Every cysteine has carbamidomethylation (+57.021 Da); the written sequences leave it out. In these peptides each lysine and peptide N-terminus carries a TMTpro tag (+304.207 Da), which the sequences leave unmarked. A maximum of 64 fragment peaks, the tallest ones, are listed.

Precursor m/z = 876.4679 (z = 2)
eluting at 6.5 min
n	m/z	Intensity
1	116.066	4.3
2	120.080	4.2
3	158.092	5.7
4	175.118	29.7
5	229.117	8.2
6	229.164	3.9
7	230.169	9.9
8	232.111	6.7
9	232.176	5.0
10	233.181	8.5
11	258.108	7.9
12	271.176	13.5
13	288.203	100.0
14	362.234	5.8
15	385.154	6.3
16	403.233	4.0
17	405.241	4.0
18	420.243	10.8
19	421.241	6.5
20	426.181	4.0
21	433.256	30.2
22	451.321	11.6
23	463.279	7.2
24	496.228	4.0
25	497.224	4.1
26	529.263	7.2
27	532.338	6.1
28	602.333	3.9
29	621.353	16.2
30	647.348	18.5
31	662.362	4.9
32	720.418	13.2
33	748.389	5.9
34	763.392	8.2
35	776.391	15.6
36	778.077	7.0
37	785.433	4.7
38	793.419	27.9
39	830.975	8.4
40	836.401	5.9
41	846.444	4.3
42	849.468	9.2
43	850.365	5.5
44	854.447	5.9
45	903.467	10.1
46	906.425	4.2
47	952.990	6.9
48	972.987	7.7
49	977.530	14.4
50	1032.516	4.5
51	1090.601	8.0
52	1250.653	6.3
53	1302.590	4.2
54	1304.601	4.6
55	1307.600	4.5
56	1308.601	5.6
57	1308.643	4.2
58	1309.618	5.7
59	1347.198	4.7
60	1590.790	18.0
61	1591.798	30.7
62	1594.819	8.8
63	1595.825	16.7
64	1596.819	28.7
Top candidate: GTTGVEQICVDIR
ID confidence: secure, 99%
Mods: only the fixed ones
Theoretical neutral mass: 1750.9208 Da
Matched intensity: 36%
Backbone bonds with an ion: 11 of 12
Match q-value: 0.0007
Precursor neutral mass: 1750.921 Da
Peak labels:
158.092: y1-NH3
175.118: y1
271.176: y2-NH3
288.203: y2
362.234: b1
403.233: y3
463.279: b2
621.353: b4
720.418: b5
849.468: b6
903.467: y7
977.530: b7
1032.516: y8
1090.601: b8
1250.653: b9

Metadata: Sample from Homo sapiens. Recorded for this sample: run type: fraction series; material: spinal cord tissue; extract: high-pH reversed-phase peptide fraction; fraction: 62. Peptides were generated by digestion with trypsin. The peptide ions were fragmented by HCD; the mass spectrometer was Orbitrap Astral.